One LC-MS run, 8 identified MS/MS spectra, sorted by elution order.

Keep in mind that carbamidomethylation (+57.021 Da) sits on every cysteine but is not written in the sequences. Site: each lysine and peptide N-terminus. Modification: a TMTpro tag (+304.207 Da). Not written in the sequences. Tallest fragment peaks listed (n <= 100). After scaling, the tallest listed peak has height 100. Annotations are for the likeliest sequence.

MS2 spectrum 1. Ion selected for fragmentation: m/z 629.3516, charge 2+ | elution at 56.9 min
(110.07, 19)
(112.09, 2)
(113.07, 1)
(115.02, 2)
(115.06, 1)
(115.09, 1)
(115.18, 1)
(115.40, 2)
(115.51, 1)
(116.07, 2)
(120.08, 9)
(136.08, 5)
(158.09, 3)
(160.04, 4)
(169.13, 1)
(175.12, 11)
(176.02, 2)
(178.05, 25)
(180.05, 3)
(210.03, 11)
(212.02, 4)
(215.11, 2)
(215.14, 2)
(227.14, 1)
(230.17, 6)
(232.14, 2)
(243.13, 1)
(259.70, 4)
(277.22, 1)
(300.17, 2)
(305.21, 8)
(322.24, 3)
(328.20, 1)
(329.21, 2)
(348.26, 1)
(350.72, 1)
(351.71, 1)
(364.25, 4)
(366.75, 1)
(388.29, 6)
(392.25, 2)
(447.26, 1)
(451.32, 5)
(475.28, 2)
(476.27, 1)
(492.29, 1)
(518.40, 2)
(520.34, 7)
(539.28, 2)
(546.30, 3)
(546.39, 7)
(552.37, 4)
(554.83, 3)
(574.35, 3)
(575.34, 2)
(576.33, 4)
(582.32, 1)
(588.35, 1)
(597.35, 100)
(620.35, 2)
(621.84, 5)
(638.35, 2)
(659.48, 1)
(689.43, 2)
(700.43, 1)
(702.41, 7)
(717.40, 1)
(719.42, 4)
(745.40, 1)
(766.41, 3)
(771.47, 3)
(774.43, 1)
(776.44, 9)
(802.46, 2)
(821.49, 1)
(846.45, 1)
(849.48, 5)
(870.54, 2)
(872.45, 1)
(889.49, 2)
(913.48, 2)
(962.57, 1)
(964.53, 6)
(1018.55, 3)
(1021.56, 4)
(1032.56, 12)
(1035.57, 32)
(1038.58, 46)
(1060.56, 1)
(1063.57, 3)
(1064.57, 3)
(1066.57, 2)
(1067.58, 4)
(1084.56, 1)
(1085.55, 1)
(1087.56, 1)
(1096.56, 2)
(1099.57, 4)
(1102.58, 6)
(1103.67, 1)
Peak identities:
- 112.09: Imm-R-NH3
- 120.08: Imm-F
- 158.09: y1-NH3
- 175.12: y1
- 215.11: y2-NH3
- 232.14: y2
- 305.21: tag ion
- 328.20: y3-NH3
- 364.25: a1
- 392.25: b1
- 475.28: b2-CH4SO
- 492.29: y4
- 539.28: b2
- 574.35: b3-CH4SO
- 597.35: parent-CH4SO²⁺
- 620.35: y5
- 638.35: b3
- 702.41: b4-CH4SO
- 719.42: y6
- 766.41: b4
- 802.46: y7-CH4SO
- 849.48: b5-CH4SO
- 913.48: b5
- 962.57: b6-CH4SO
Top candidate: SM(ox)VQFIGR
Estimated probability: 90%
Calculated monoisotopic mass: 1256.6872 Da
Explained intensity: 35%
Protein: Mitochondrial carrier homolog 2 (Mtch2, Q791V5)
Protein's organism: Mus musculus

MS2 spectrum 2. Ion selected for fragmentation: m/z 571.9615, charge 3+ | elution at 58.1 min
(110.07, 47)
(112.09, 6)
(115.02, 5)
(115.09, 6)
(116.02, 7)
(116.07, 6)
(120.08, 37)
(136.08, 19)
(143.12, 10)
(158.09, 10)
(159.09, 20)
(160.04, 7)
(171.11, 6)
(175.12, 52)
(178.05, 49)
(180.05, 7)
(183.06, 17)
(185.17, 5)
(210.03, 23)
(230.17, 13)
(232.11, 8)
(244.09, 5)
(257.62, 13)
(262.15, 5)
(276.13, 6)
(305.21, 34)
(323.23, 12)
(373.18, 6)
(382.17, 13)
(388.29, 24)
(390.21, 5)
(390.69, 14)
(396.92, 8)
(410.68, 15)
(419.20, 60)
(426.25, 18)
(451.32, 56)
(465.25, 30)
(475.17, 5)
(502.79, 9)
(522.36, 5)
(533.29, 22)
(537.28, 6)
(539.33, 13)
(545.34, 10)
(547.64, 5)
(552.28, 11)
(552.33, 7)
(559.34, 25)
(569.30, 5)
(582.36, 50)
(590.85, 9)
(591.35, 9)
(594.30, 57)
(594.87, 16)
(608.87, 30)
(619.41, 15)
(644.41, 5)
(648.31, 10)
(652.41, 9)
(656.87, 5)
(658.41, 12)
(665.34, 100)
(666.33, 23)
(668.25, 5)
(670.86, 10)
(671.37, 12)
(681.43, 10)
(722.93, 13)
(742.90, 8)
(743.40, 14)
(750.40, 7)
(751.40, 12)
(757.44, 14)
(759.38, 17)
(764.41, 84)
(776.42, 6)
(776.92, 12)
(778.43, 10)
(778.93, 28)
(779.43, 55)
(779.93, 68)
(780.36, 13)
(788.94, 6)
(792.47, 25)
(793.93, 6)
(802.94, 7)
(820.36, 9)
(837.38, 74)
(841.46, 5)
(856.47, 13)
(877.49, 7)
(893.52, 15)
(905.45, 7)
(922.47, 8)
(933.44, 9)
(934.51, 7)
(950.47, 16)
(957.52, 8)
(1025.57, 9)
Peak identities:
- 112.09: Imm-R-NH3
- 120.08: Imm-F
- 158.09: y1-NH3
- 175.12: y1
- 262.15: y2
- 276.13: int(AGF)
- 305.21: tag ion
- 373.18: y3-NH3
- 390.21: y3
- 465.25: b1
- 537.28: y4
- 552.28: b2
- 594.30: y5
- 648.31: b3-H2O
- 665.34: y6
- 764.41: y7
- 780.36: b4
- 820.36: b5-NH3
- 837.38: b5
- 877.49: y8
- 922.47: a6
- 933.44: b6-NH3
- 934.51: y9
- 950.47: b6
Top candidate: CSNNGLVAGFQSR
Estimated probability: 99%
Calculated monoisotopic mass: 1712.8589 Da
Explained intensity: 34%
Protein: Dermatopontin (Dpt, Q9QZZ6)
Protein's organism: Mus musculus

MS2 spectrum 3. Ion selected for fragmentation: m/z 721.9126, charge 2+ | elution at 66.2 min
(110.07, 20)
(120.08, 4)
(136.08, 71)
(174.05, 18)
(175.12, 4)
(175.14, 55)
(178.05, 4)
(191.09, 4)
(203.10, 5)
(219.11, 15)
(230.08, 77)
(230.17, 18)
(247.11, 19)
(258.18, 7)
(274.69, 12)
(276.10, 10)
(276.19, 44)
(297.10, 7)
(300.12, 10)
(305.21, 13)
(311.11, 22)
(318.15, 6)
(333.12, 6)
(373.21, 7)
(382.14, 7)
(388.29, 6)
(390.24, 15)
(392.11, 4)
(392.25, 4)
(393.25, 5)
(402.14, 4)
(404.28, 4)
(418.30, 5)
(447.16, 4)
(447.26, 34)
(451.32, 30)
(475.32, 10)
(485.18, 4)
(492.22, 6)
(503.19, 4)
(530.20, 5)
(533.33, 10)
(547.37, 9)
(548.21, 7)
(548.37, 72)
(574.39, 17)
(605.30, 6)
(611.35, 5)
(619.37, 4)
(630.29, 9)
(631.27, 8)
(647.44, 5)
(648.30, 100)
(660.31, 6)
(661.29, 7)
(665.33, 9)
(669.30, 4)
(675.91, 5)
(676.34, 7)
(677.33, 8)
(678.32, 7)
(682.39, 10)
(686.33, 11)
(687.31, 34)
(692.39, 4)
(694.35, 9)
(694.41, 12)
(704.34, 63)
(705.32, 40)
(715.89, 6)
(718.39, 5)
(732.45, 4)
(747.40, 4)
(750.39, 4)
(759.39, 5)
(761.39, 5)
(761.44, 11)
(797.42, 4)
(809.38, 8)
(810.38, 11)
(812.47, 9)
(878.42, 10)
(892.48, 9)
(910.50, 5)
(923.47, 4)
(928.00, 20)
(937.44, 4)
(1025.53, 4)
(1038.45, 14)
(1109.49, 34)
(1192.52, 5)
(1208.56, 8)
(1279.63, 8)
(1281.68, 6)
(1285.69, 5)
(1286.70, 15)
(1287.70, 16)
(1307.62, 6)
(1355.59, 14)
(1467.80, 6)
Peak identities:
- 305.21: tag ion
- 418.30: b1
- 451.32: y1
- 533.33: b2
- 611.35: y2
- 682.39: y3
- 761.44: b4
- 797.42: y4
- 892.48: y5-H2O
- 910.50: y5
- 1025.53: y6
Top candidate: LDLDACK
Estimated probability: 90%
Calculated monoisotopic mass: 1441.8096 Da
Explained intensity: 8%

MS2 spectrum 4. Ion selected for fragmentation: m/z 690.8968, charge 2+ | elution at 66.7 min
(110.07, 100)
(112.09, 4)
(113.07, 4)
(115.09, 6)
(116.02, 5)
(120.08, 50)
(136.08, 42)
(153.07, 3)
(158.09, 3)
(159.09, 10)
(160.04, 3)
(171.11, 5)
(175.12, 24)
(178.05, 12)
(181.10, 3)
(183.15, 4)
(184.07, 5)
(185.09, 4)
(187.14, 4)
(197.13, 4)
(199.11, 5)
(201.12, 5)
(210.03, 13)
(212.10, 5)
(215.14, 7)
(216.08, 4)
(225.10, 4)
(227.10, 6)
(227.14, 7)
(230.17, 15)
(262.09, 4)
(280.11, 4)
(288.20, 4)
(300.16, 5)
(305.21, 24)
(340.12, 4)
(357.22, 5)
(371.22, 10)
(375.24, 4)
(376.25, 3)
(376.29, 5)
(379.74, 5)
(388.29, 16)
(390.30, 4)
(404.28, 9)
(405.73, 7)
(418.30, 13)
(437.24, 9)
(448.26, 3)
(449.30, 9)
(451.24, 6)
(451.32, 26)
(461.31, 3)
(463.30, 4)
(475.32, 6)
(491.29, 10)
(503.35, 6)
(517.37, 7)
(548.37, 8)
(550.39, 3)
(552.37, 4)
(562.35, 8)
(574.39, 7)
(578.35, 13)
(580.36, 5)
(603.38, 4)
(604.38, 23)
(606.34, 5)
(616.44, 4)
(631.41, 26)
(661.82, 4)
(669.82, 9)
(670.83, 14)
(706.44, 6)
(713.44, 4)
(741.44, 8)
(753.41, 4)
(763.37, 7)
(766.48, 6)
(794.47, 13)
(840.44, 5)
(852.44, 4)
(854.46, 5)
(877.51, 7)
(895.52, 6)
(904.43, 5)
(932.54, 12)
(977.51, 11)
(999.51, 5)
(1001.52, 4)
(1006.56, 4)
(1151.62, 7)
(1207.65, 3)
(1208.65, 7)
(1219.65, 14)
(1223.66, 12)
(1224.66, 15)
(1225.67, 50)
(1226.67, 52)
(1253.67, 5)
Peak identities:
- 112.09: Imm-R-NH3
- 158.09: y1-NH3
- 175.12: y1
- 305.21: tag ion
- 357.22: y3-H2O
- 375.24: y3
- 376.29: a1
- 404.28: b1
- 503.35: b2
- 616.44: b3
- 877.51: b5
- 977.51: y8
- 1006.56: b6
Top candidate: VVLTCELSR
Estimated probability: 90%
Calculated monoisotopic mass: 1379.7767 Da
Explained intensity: 11%

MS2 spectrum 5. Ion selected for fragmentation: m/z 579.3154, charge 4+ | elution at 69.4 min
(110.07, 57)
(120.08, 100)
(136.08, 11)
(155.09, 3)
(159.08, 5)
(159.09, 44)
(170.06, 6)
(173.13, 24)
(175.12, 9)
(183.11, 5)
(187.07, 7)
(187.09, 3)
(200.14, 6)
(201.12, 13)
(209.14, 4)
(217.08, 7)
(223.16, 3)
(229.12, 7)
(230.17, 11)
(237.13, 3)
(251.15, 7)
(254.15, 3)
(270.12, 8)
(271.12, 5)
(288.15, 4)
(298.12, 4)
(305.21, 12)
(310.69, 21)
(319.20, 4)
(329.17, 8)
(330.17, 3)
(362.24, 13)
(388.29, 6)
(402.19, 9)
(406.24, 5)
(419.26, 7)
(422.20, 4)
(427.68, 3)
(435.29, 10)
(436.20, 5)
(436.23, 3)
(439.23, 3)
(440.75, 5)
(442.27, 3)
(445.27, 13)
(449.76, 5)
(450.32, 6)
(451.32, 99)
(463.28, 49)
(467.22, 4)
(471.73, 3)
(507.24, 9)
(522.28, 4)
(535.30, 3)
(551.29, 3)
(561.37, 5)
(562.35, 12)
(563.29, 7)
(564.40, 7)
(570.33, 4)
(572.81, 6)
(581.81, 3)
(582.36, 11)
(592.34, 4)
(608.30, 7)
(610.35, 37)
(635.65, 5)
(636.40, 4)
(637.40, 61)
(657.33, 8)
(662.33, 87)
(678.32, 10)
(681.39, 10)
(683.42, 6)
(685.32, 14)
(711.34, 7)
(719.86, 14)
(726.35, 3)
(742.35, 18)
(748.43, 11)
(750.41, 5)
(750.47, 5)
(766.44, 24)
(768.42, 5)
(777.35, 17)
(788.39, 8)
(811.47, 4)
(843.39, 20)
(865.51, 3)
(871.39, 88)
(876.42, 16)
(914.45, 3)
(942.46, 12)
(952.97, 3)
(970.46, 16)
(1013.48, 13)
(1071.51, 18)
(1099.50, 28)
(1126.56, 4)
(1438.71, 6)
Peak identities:
- 110.07: Imm-H
- 136.08: Imm-Y
- 305.21: tag ion
- 406.24: b4²⁺
- 440.75: b5-H2O²⁺
- 442.27: b1
- 449.76: b5²⁺
- 451.32: y1
- 522.28: b6-H2O²⁺
- 564.40: y2
- 570.33: b2
- 572.81: b7-H2O²⁺
- 581.81: b7²⁺
- 683.42: b3
- 726.35: b9²⁺
- 750.47: y4
- 811.47: b4
Top candidate: HQIQSYTCEIDALK
Estimated probability: 99%
Calculated monoisotopic mass: 2313.2284 Da
Explained intensity: 18%
Protein: Desmin (Des, P31001)
Protein's organism: Mus musculus

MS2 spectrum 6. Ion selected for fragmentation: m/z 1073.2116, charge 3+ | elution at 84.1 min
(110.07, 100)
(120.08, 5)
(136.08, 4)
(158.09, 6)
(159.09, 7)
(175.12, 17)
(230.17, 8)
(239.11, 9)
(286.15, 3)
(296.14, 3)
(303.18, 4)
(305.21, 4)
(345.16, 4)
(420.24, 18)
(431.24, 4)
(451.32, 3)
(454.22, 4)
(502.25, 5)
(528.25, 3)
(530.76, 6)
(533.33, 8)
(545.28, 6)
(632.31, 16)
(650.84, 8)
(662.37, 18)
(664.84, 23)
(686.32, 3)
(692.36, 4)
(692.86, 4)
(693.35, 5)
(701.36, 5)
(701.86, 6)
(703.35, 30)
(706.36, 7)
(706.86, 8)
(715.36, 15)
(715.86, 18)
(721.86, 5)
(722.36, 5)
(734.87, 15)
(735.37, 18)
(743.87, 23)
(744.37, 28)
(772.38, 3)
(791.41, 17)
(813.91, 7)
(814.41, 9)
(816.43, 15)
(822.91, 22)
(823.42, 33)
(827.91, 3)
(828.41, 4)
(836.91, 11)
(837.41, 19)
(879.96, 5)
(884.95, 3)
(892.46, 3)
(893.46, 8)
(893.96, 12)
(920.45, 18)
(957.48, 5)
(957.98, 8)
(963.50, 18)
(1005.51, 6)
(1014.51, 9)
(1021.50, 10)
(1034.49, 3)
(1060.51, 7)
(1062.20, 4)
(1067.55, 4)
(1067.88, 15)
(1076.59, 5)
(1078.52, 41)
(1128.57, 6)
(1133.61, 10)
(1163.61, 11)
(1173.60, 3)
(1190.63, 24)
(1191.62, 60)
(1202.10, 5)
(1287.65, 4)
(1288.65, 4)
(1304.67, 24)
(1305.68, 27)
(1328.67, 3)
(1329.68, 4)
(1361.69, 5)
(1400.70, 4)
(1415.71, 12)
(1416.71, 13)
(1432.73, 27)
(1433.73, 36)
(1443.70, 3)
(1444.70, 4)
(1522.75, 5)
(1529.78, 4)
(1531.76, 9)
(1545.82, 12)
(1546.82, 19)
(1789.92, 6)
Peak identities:
- 110.07: Imm-H
- 120.08: Imm-F
- 158.09: y1-NH3
- 159.09: Imm-W
- 175.12: y1
- 239.11: int(HT)
- 286.15: y2-NH3
- 296.14: int(HTG)
- 303.18: y2
- 305.21: tag ion
- 345.16: int(TGW)
- 420.24: b1
- 431.24: y3
- 528.25: y4-NH3
- 533.33: b2
- 545.28: y4
- 632.31: y5
- 662.37: b3
- 664.84: b9²⁺
- 686.32: y6-NH3
- 703.35: y6
- 706.36: b10-H2O²⁺
- 706.86: b10-H2O²⁺ isotope
- 715.36: b10²⁺
- 715.86: b10²⁺ isotope
- 734.87: b11-H2O²⁺
- 735.37: b11-H2O²⁺ isotope
- 743.87: b11²⁺
- 744.37: b11²⁺ isotope
- 791.41: b4
- 816.43: y7
- 827.91: b12-H2O²⁺
- 828.41: b12-H2O²⁺ isotope
- 836.91: b12²⁺
- 837.41: b12²⁺ isotope
- 892.46: a5
- 893.46: b13²⁺
- 893.96: b13²⁺ isotope
- 920.45: b5
- 957.48: b14²⁺
- 957.98: b14²⁺ isotope
- 963.50: y8
- 1005.51: b15-H2O²⁺
- 1021.50: b6
- 1034.49: b16-NH3²⁺
- 1060.51: b7-H2O
- 1076.59: y9
- 1078.52: b7
- 1133.61: y10
- 1163.61: a8
- 1173.60: b8-H2O
- 1190.63: y11
- 1191.62: b8
- 1287.65: y12-NH3
- 1288.65: y12-NH3 isotope
- 1304.67: y12
- 1305.68: y12 isotope
- 1328.67: b9
- 1329.68: b9 isotope
- 1415.71: y13-NH3
- 1416.71: y13-NH3 isotope
- 1432.73: y13
- 1433.73: y13 isotope
- 1545.82: y14
- 1546.82: y14 isotope
Top candidate: DLEEETGLHTGWIQNGGLFIASNQQR
Estimated probability: 99%
Calculated monoisotopic mass: 3216.6124 Da
Explained intensity: 80%
Protein: Sarcosine dehydrogenase, mitochondrial (Sardh, Q99LB7)
Protein's organism: Mus musculus

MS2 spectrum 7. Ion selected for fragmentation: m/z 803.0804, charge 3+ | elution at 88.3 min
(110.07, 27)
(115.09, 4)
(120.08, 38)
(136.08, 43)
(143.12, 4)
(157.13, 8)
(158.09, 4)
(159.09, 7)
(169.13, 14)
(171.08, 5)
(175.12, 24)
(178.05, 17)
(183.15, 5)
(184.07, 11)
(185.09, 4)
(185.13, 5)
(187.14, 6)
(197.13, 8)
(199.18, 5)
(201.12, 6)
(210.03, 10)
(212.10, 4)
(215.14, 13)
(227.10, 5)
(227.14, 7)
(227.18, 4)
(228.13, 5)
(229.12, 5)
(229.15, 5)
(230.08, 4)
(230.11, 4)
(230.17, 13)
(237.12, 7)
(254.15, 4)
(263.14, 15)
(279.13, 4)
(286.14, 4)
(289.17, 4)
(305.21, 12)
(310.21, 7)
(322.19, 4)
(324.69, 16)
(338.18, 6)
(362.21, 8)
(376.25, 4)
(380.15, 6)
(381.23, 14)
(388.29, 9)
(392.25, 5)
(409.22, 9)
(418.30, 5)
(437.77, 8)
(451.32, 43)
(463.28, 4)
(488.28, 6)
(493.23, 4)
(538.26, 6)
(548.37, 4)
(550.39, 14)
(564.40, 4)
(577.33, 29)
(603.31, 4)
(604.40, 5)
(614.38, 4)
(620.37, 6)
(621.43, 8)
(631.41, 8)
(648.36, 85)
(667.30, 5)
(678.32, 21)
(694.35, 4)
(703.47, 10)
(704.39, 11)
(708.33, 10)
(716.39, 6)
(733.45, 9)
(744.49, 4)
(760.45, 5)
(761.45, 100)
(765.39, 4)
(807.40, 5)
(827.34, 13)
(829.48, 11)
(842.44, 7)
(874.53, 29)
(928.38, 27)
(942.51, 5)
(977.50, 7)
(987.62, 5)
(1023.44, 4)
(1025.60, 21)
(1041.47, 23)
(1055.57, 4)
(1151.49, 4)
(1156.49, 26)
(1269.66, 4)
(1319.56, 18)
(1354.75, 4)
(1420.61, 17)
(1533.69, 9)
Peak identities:
- 120.08: Imm-F
- 136.08: Imm-Y
- 157.13: int(AL-CO)
- 158.09: y1-NH3
- 175.12: y1
- 185.13: int(AL)
- 187.14: int(LT-CO)
- 197.13: int(LT-H2O)
- 199.18: int(LI-CO)
- 201.12: int(DI-CO)
- 215.14: int(LT)
- 227.18: int(LI)
- 229.12: int(DI)
- 305.21: tag ion
- 322.19: y2
- 380.15: int(TYD)
- 392.25: b1
- 409.22: y3
- 463.28: b2
- 493.23: int(LTYD)
- 538.26: y4
- 577.33: b3
- 620.37: a4
- 648.36: b4
- 667.30: y5
- 733.45: a5
- 761.45: b5
- 827.34: y6
- 874.53: b6
- 928.38: y7
- 987.62: b7
- 1041.47: y8
- 1156.49: y9
- 1319.56: y10
- 1420.61: y11
- 1533.69: y12
Top candidate: SANALILTYDITCEESFR
Estimated probability: 99%
Calculated monoisotopic mass: 2406.2062 Da
Explained intensity: 54%
Protein: Ras-related protein Rab-30 (Rab30, Q923S9)
Protein's organism: Mus musculus

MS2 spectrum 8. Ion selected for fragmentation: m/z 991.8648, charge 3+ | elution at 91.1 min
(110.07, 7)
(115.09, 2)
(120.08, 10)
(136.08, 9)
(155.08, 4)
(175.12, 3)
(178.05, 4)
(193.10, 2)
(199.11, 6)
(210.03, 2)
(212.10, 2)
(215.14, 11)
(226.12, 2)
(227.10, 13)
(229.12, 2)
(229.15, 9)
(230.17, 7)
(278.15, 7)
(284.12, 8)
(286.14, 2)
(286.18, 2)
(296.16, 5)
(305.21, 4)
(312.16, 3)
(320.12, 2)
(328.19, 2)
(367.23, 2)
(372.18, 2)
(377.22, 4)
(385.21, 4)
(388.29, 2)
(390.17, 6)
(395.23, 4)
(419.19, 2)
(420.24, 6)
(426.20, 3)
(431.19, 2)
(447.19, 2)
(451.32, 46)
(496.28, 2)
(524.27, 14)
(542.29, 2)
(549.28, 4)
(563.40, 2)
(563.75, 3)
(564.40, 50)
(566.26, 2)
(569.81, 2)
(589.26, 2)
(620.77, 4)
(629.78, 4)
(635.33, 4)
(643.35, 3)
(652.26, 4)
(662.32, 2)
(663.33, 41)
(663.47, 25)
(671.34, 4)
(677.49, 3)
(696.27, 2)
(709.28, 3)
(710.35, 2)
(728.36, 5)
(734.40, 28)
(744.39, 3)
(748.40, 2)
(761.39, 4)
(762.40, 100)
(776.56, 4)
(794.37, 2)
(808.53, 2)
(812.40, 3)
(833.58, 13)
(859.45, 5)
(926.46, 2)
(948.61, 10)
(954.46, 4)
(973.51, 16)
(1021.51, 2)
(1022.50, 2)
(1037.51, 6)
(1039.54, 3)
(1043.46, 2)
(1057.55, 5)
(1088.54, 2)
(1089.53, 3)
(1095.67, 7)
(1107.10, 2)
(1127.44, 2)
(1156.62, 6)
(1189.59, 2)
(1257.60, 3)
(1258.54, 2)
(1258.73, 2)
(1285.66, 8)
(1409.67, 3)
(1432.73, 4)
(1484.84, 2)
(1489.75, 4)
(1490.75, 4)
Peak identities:
- 120.08: Imm-F
- 136.08: Imm-Y
- 155.08: int(GP)
- 199.11: int(PT)
- 227.10: int(PE)
- 229.12: int(VE)
- 278.15: int(PPT-H2O)
- 284.12: int(GPE)
- 286.14: int(DGL)
- 296.16: int(PPT)
- 305.21: tag ion
- 320.12: int(FDG)
- 385.21: int(DGLV)
- 390.17: int(PEY)
- 395.23: int(VPPT)
- 420.24: b1
- 431.19: int(EFGP)
- 447.19: int(GPEY)
- 451.32: y1
- 524.27: int(PPTVE)
- 549.28: b2
- 564.40: y2
- 635.33: a3
- 652.26: int(PEYFD)
- 663.33: b3
- 663.47: y3
- 671.34: int(PPTVEF)
- 709.28: int(PEYFDG)
- 734.40: y10-NH3²⁺
- 744.39: b4-H2O
- 762.40: b4
- 776.56: y4
- 833.58: y5
- 859.45: b5
- 948.61: y6
- 1039.54: b7-H2O
- 1057.55: b7
- 1095.67: y7
- 1156.62: b8
- 1258.73: y8
- 1285.66: b9
- 1432.73: b10
- 1484.84: y10
- 1489.75: b11
- 1490.75: b11 isotope
Top candidate: DENVPPTVEFGPEYFDGLVIK
Estimated probability: 99%
Calculated monoisotopic mass: 2972.5668 Da
Explained intensity: 74%
Protein: Titin (Ttn, A2ASS6)
Protein's organism: Mus musculus

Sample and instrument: The study's record names Acyrthosiphon pisum and Mus musculus. Recorded for this sample: material: tissue membrane protein fraction (pooled TMT mix of six tissues); tmt channels: kidney, heart, brain, liver, brown adipose tissue, white adipose tissue (2 replicates each), tissue mixture; extract: SDC-ACE enriched de-palmitoylated peptides; method: TMTpro labelling, high pH RP fractionation, Orbitrap Exploris 480, HCD; fraction: high pH fraction 05. Cleaved with trypsin. The method of fragmentation was HCD.